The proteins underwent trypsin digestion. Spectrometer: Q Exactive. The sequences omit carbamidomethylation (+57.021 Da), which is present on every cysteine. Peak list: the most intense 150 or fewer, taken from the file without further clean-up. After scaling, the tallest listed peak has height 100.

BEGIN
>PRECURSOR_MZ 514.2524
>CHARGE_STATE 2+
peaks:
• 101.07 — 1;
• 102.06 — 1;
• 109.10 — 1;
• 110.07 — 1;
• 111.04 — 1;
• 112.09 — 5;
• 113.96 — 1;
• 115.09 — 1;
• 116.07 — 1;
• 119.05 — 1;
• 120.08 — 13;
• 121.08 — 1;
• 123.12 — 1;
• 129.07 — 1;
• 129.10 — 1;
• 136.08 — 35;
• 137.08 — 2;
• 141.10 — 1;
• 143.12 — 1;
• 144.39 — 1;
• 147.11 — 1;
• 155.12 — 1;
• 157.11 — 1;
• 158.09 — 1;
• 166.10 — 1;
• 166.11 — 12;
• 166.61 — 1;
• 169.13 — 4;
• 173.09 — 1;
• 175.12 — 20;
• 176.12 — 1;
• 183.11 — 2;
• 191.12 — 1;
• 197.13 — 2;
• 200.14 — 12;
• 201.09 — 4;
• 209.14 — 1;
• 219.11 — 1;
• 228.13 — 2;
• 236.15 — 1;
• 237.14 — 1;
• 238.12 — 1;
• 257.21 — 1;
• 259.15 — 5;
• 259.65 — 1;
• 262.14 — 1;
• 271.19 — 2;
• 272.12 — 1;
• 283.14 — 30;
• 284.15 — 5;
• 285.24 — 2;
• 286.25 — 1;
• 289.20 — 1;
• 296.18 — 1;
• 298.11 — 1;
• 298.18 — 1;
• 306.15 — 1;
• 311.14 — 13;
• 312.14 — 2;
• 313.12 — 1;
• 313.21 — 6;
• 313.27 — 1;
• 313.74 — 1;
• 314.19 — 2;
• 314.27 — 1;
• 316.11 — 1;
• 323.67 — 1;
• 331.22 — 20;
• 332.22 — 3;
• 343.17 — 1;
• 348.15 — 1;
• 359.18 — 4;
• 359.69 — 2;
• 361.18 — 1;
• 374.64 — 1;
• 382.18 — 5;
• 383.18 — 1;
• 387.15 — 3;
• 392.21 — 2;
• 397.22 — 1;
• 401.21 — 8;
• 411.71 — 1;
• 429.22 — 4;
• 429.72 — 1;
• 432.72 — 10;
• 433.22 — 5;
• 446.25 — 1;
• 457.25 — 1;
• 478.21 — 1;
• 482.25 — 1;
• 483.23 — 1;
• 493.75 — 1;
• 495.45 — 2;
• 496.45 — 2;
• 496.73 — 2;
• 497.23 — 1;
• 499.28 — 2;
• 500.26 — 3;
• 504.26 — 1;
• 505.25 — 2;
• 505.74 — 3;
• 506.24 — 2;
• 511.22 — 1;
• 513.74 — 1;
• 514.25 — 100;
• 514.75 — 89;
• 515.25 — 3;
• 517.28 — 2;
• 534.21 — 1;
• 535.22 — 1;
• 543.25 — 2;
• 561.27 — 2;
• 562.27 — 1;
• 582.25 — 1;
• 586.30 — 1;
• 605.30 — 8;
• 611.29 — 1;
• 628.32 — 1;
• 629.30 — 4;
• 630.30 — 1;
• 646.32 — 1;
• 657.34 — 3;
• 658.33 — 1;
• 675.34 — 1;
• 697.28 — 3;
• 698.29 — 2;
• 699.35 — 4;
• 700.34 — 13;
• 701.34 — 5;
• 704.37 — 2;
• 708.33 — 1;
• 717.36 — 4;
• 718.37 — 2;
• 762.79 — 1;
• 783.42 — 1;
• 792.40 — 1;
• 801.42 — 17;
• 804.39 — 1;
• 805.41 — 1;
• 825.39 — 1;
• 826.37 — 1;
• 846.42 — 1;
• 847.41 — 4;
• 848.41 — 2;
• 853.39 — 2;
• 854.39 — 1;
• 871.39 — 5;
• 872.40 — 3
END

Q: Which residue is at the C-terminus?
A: R = arginine.

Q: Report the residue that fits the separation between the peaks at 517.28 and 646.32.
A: Observed 129.04, residue mass 129.04, matched to glutamate (E).

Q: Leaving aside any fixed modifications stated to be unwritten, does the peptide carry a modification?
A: None.

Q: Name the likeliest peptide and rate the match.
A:
* YFAEADRR	99%

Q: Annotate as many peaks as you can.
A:
E immonium 102.06
R-NH3 immonium 112.09
F immonium 120.08
F immonium 13C 121.08
Y immonium 136.08
Y immonium 13C 137.08
y1-H2O 157.11
y1-NH3 158.09
AE-CO internal 173.09
y1 175.12
y1 13C 176.12
FA-CO internal 191.12
AE internal 201.09
FA internal 219.11
y4++ 259.15
y4++ 13C 259.65
AEA internal 272.12
a2 283.14
a2 13C 284.15
EAD-H2O internal 298.11
b2 311.14
b2 13C 312.14
y2-H2O 313.21
y2-NH3 314.19
EAD internal 316.11
y5++ 323.67
y2 331.22
y2 13C 332.22
ADR internal 343.17
FAE internal 348.15
y6++ 359.18
y6++ 13C 359.69
b3 382.18
b3 13C 383.18
AEAD internal 387.15
y3-NH3 429.22
y7++ 432.72
y7++ 13C 433.22
y3 446.25
y4-H2O 499.28
y4-NH3 500.26
parent-H2O++ 505.25
parent-NH3++ 505.74
parent-NH3++ 13C 506.24
b4 511.22
parent++ 514.25
parent++ 13C 514.75
parent++ 13C2 515.25
y4 517.28
b5 582.25
y5-H2O 628.32
y5-NH3 629.30
y5 646.32
b6 697.28
b6 13C 698.29
y6-H2O 699.35
y6-NH3 700.34
y6-NH3 13C 701.34
y6 717.36
y6 13C 718.37
a7 825.39
y7-H2O 846.42
y7-NH3 847.41
b7 853.39